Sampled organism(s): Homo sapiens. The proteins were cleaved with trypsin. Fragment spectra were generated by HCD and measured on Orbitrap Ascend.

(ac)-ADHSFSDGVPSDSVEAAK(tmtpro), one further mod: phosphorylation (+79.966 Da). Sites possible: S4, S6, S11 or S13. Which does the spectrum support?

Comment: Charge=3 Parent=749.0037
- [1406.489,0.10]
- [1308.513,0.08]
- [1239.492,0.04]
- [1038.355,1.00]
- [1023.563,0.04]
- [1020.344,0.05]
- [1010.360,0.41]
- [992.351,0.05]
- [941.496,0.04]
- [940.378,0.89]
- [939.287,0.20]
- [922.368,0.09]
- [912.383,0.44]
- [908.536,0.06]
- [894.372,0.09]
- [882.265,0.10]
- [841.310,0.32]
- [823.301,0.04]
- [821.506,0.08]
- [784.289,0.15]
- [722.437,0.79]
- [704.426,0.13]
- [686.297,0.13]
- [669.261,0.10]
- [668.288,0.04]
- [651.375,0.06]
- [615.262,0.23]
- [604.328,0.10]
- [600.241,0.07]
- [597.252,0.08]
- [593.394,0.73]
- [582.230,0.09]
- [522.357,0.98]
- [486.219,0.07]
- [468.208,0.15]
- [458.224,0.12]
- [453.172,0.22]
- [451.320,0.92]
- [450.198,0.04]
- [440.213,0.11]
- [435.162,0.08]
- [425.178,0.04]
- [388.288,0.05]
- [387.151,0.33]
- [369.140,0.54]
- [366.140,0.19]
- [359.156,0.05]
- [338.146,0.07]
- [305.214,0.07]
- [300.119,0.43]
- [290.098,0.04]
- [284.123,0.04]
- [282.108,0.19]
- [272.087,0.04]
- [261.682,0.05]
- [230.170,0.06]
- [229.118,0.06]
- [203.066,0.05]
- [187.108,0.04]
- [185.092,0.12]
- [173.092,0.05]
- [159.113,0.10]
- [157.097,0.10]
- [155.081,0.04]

The modification must be on S6, not on S4, to fit b4 at 453.172 and b5 at 600.241. Looking at b7 at 882.265, b8 at 939.287 and b9 at 1038.355, the match is with S6, not with S11. Take b7 at 882.265, b8 at 939.287 and b9 at 1038.355: this evidence fits S6 and not S13. S6 is the modified position, so the peptide reads (ac)-ADHSFS(ph)DGVPSDSVEAAK(tmtpro).

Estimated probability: 0.98
Ion assignments:
157.097	internal-GV
159.113	internal-SV-CO
185.092	internal-PS
187.108	internal-SV
203.066	internal-SD
229.118	internal-VE
261.682	y2 2+
272.087	internal-SDS-H2O
282.108	internal-PSD-H2O
290.098	internal-SDS
300.119	internal-PSD
305.214	tag ion
338.146	a3
366.140	b3
387.151	internal-PSDS
425.178	a4
435.162	b4-H2O
451.320	y1
453.172	b4
486.219	internal-PSDSV
522.357	y2
582.230	b5-H2O
593.394	y3
600.241	b5
604.328	y9 2+
615.262	internal-PSDSVE
669.261	b6-H3PO4
704.426	y4-H2O
722.437	y4
784.289	b7-H3PO4
821.506	y5
841.310	b8-H3PO4
882.265	b7
908.536	y6
939.287	b8
940.378	b9-H3PO4
1010.360	a9
1020.344	b9-H2O
1023.563	y7
1038.355	b9
1239.492	b12-H3PO4
1406.489	b13-H2O